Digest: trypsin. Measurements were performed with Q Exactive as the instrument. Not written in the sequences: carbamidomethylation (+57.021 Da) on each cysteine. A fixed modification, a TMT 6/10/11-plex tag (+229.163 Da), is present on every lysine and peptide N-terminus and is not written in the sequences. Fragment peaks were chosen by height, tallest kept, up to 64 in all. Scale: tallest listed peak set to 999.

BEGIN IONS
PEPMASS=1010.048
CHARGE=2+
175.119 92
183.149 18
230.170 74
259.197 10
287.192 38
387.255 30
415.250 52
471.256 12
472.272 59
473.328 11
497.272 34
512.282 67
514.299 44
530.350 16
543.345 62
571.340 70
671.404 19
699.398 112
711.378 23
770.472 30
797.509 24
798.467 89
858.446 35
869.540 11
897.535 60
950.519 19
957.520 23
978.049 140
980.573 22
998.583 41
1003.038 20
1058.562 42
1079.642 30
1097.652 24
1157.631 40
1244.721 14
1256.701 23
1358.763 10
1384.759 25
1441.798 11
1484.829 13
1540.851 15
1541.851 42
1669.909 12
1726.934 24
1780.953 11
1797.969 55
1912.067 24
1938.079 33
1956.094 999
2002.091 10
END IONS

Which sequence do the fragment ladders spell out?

The 2+ precursor ion, m/z 1010.048, has neutral mass 2018.081 Da.

We read the b series from the N-terminus, starting from a proton (1.007):
b1 287.192: +286.185 = G with the terminal +229.16
b2 415.250: +128.058 = Q
b3 472.272: +57.022 = G
b4 571.340: +99.068 = V
b5 699.398: +128.058 = Q
b6 798.467: +99.069 = V
b7 897.535: +99.068 = V
b8 998.583: +101.048 = T
b9 1097.652: +99.069 = V
b10 1244.721: +147.069 = F
b ion 1358.763: +114.042 = tentatively N, or G + G
Interval from the last b ion to the full peptide (MH+ less H2O): 642.32 = a gap, not read here

Combined: GQGVQVVTVF[gap 114.042][gap 642.32]. These steps give only the mass of each gap.

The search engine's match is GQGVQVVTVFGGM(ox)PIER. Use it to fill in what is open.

GG weighs 114.043, for the gap of 114.042.
M(ox)PIER weighs 642.316, for the gap of 642.32.
Peptide mass: 2018.082 Da (calculated).

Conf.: 99%
Assignments: 978.049 prec-CH4SO^2; 699.398 b5; 175.119 y1; 798.467 b6; 230.170 tag ion; 571.340 b4; 543.345 a4; 897.535 b7; 472.272 b3; 415.250 b2; 514.299 y4; 1058.562 y10-CH4SO; 998.583 b8; 1157.631 y11-CH4SO; 287.192 b1; 858.446 y16-NH3^2; 497.272 y4-NH3; 387.255 a2; 770.472 a6; 1079.642 b9-H2O; 1384.759 y13-CH4SO; 1097.652 b9; 711.378 y7-CH4SO; 957.520 y9-CH4SO; 1256.701 y12-CH4SO; 980.573 b8-H2O; 671.404 a5; 1540.851 y15-CH4SO; 1244.721 b10; 869.540 a7; 1441.798 b13-CH4SO; 1358.763 b12; 259.197 a1